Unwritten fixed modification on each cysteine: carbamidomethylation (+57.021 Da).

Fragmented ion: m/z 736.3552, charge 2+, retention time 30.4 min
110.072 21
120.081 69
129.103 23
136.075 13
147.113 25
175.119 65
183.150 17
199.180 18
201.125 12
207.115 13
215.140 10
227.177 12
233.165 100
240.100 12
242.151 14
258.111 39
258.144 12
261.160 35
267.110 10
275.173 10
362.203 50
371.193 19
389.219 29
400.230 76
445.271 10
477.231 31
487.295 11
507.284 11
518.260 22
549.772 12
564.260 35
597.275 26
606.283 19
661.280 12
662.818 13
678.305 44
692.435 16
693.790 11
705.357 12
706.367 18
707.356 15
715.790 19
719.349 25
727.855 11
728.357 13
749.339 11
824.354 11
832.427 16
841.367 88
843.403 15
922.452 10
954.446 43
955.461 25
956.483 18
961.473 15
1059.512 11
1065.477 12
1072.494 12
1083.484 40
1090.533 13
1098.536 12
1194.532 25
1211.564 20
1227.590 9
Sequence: FPEHELGFDPQR (prob. 0.99)
Modifications: none; Formula: C67H94N18O20; Calculated mass: 1470.6892 Da; Precursor mass error: +4.5 ppm; Bonds covered: 8 of 11; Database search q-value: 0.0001; Source protein: Hypoxia up-regulated protein 1 (HYOU1, A0A3Q1MJM1); Neutral mass: 1470.696 Da; Stretches of unproven order: G7-D9, P10-Q11
Peak annotations:
mz,ion
175.119,y1
400.230,y3
719.349,y6
832.427,y7
961.473,y8
1098.536,y9
549.772,y9++
1227.590,y10
662.818,y11++
110.072,imm(H)
120.081,imm(F)

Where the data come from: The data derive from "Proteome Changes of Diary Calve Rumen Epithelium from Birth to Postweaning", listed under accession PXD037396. Origin (species): Bos taurus. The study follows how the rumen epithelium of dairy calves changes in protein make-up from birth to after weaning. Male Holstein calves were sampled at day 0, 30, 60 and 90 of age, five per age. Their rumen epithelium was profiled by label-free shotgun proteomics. The sample: strain: Holstein; material: rumen epithelium. The protease here was trypsin. Spectra were acquired by HCD fragmentation; the instrument was Q Exactive HF.